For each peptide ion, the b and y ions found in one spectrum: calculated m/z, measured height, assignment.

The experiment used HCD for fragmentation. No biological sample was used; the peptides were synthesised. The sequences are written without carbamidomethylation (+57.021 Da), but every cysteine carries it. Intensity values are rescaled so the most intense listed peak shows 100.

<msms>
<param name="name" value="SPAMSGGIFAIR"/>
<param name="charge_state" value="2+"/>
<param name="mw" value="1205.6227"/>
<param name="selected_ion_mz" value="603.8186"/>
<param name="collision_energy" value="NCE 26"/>
<mass>175.119 185.092 256.129 288.203 359.240 387.170 474.202 476.258 506.309 511.776 531.223 560.303 588.245 619.393 676.414 701.329 733.436 820.468 848.397 919.434 951.508 1022.545 1032.518</mass>
<I>6 24 62 3 5 21 10 2 12 2 2 36 2 4 11 3 46 100 2 1 45 33 2</I>
<annotation>"y1" "b2" "b3" "y2" "y3" "b4" "b5" "y9^2" "y4" "y10^2" "b6" "y11^2" "b7" "y5" "y6" "b8" "y7" "y8" "b9" "b10" "y9" "y10" "b11"</annotation>
</msms>

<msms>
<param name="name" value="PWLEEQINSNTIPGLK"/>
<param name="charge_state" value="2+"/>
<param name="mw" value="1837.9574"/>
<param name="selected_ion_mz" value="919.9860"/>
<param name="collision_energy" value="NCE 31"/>
<mass>147.113 260.197 284.139 317.218 397.223 414.271 526.266 527.355 628.403 655.309 742.446 783.367 829.478 896.451 943.521 1010.494 1056.605 1097.526 1184.663 1312.617 1313.706 1425.701 1442.749 1555.833</mass>
<I>5 4 48 6 15 100 12 5 2 7 2 10 5 6 12 2 8 1 5 2 8 3 8 8</I>
<annotation>"y1" "y2" "b2" "y3" "b3" "y4" "b4" "y5" "y6" "b5" "y7" "b6" "y8" "b7" "y9" "b8" "y10" "b9" "y11" "b11" "y12" "b12" "y13" "y14"</annotation>
</msms>

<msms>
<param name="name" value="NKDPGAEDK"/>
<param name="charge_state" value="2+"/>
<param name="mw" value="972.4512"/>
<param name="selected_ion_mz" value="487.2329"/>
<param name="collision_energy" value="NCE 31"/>
<mass>147.113 243.145 262.140 308.650 358.172 391.182 430.211 462.219 519.241 583.283 616.294 712.326 731.321 827.353 859.416</mass>
<I>8 11 12 2 25 3 9 2 5 1 100 2 29 2 1</I>
<annotation>"y1" "b2" "y2" "y6^2" "b3" "y3" "y8^2" "y4" "y5" "b6" "y6" "b7" "y7" "b8" "y8"</annotation>
</msms>

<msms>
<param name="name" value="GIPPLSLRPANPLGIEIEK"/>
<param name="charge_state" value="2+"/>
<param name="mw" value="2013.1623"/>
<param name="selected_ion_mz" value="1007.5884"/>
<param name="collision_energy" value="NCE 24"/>
<mass>147.113 276.155 389.239 518.282 607.356 631.366 663.898 688.388 748.951 768.941 813.472 834.520 870.014 898.524 922.536 934.536 1002.609 1012.567 1116.652 1180.657 1326.789 1383.811 1449.842 1496.895 1625.937 1739.021 1747.011</mass>
<I>2 3 5 6 1 2 2 3 2 2 5 2 2 4 100 7 1 1 5 3 4 1 1 5 4 2 2</I>
<annotation>"y1" "y2" "y3" "y4" "b12^2" "y5" "b13^2" "y6" "b15^2" "y14^2" "b16^2" "b8" "b17^2" "y8" "y17^2" "b18^2" "b10" "y9" "b11" "y11" "b13" "b14" "y13" "b15" "b16" "b17" "y16"</annotation>
</msms>

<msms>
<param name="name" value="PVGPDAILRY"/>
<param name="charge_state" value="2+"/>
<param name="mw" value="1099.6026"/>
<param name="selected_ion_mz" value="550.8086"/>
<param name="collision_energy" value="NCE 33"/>
<mass>182.081 197.128 254.150 338.182 424.237 451.266 452.748 460.272 466.230 564.350 635.388 750.414 847.467 904.489 1003.557</mass>
<I>5 18 8 2 8 4 4 1 1 5 15 8 14 100 19</I>
<annotation>"y1" "b2" "b3" "y2" "y7^2" "y3" "y8^2" "b9^2" "b5" "y4" "y5" "y6" "y7" "y8" "y9"</annotation>
</msms>

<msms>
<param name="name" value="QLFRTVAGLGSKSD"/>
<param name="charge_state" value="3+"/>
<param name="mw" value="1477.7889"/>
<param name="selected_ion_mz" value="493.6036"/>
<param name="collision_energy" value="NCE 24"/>
<mass>134.045 221.077 242.150 303.658 323.687 332.169 349.172 367.688 373.221 389.218 408.740 436.204 437.251 493.225 493.793 545.796 606.309 619.330 646.367 663.331 675.872 734.368 745.436 816.473 873.494</mass>
<I>7 5 4 6 2 2 3 4 4 2 2 4 7 39 100 2 5 22 2 18 4 15 3 2 5</I>
<annotation>"y1" "y2" "b2" "y6^2" "b5^2" "y7^2" "y3" "y8^2" "b6^2" "b3" "b7^2" "y4" "b8^2" "y5" "b9^2" "y11^2" "y6" "y12^2" "b5" "y7" "y13^2" "y8" "b6" "b7" "b8"</annotation>
</msms>